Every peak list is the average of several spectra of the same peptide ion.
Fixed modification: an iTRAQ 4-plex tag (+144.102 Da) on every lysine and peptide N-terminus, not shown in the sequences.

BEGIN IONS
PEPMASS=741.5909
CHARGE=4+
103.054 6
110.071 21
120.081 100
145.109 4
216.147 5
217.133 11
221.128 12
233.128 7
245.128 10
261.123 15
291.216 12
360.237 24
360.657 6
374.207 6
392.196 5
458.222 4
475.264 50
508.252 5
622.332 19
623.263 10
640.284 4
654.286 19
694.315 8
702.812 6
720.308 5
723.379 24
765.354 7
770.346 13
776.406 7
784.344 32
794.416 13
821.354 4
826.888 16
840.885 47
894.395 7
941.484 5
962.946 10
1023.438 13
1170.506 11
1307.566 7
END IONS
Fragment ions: 291.22: y1 | 720.31: y4 | 360.66: y4 2+ | 821.35: y5 | 216.15: b1 | 508.25: b3 | 694.32: b5 | 765.35: b6 | 894.40: b7 | 1023.44: b8 | 1170.51: b9 | 1307.57: b10 | 654.29: b10 2+ | 702.81: b11 2+ | 784.34: b12 2+ | 840.89: b13 2+ | 962.95: b15 2+ | 360.24: y2-H3PO4 | 475.26: y3-H3PO4 | 622.33: y4-H3PO4 | 723.38: y5-H3PO4 | 794.42: y6-H3PO4 | 941.48: y7-H3PO4 | 217.13: internal-PF-CO | 233.13: internal-PY-CO | 245.13: internal-PF | 261.12: internal-PY | 374.21: internal-PYI | 392.20: internal-PFF | 110.07: immonium H | 120.08: immonium F | 145.11: tag ion
Candidate peptides: {"AYEDAAEEFHPYIPFFATFDS(+79.97)K": "very high"}
PTMs: phosphorylation on S21; Explained intensity: 88%; Bond coverage: 15 of 21; Protein's organism: Mus musculus

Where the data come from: The sample is from Mus musculus. Ion dissociation was performed by HCD.